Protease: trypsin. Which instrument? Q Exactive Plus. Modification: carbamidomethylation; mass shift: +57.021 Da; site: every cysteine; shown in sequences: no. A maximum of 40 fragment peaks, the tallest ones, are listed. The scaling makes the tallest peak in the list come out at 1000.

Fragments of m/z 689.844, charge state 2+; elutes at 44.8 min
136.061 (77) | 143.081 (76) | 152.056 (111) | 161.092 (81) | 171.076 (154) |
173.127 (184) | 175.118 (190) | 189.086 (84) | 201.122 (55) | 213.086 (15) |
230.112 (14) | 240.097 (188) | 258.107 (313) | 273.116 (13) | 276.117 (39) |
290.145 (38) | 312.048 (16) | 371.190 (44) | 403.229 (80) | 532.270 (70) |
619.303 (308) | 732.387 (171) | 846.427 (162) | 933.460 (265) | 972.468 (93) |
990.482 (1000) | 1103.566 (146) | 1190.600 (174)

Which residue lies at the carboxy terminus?
Arginine, symbol R.

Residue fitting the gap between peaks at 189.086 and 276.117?
The distance between the peaks is 87.031, which fits the residue mass of serine (S), 87.032.

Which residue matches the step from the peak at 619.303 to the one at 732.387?
It works out to 113.084, which fits leucine or isoleucine (L/I) (residue mass 113.084).

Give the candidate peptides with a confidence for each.
STSLGSNLSELDR (confidence 0.99)

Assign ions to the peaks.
[(990.482, "y(9)"), (258.107, "b(3)-H2O"), (619.303, "y(5)"), (933.460, "y(8)"), (175.118, "y(1)"), (173.127, "int(SL-CO)"), (1190.600, "y(11)"), (732.387, "y(6)"), (846.427, "y(7)"), (171.076, "b(2)-H2O"), (1103.566, "y(10)"), (972.468, "y(9)-H2O"), (189.086, "b(2)"), (161.092, "a(2)"), (403.229, "y(3)"), (532.270, "y(4)"), (201.122, "int(SL)"), (371.190, "b(4)-H2O"), (276.117, "b(3)"), (290.145, "y(2)"), (273.116, "y(2)-NH3")]

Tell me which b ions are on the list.
b2 and b3.

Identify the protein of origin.
Paxillin (PXN, P49023), residues 135 to 147.

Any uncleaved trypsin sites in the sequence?
No, none.